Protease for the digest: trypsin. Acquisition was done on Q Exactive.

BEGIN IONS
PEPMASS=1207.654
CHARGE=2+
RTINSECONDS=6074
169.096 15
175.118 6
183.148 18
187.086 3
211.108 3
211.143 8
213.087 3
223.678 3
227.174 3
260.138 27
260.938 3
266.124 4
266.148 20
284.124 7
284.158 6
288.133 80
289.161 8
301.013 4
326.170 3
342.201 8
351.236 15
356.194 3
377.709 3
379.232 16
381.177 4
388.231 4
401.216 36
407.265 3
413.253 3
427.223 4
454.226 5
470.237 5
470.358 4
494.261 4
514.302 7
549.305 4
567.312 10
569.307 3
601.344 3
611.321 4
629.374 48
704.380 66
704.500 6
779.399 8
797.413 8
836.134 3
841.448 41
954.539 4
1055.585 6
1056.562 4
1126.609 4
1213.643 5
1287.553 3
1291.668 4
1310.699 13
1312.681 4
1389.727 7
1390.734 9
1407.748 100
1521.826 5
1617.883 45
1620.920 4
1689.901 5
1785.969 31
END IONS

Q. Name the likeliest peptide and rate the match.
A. TWLLDPAPIPPSATIPDLQVGGR
ID confidence: 99%
Competing matches: none close

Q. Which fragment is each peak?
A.
1407.75	y14
288.13	b2
704.38	y14 2+
629.37	y6
1617.88	y16
841.45	y8
401.22	b3
1785.97	y18
260.14	a2
266.15	int PAP
183.15	int PI-CO
379.23	int PAPI
169.10	int PA
1310.70	y13
567.31	int PPSATI
1390.73	y14-NH3
342.20	int LLD
289.16	y3
779.40	b7-H2O
211.14	int PI
797.41	b7
284.12	int DPA
514.30	b4
1389.73	y14-H2O
1055.59	y10
175.12	y1
1213.64	y12
454.23	int PDLQ
954.54	y9
388.23	y4
1126.61	y11
381.18	int DPAP
611.32	b5-H2O
213.09	int DP
227.17	int LL
326.17	int LDP
413.25	int WLL

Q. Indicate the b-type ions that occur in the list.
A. b2, b3, b4 and b7.

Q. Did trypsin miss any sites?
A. It has none.